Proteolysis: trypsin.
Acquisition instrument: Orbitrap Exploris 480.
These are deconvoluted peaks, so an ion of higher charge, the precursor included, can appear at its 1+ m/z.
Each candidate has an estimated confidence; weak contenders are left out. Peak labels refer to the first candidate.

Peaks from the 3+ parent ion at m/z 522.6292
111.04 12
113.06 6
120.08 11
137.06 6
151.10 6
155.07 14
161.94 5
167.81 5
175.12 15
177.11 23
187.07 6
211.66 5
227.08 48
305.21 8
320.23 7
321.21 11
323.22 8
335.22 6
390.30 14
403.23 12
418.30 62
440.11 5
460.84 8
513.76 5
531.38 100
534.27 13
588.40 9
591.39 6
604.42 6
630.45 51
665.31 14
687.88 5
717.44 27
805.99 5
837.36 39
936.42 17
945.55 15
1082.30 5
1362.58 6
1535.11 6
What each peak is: [(175.12, "y1"), (403.23, "y3"), (534.27, "y4"), (665.31, "y5"), (837.36, "y7"), (936.42, "y8"), (418.30, "b1"), (531.38, "b2"), (630.45, "b3"), (390.30, "a1"), (305.21, "intact tag")]
Putative peptide: [+304.2071]-ILVVGDMMLDR
Estimated confidence: 0.99
Mods: a TMTpro tag on the N-terminus
Formula: C62[13C]7H121N15[15N]2O19S2
Monoisotopic mass: 1564.8642 Da
Precursor mass error: +1.0 ppm
Cleavages seen: 8 of 10
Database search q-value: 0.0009
Precursor neutral mass: 1564.866 Da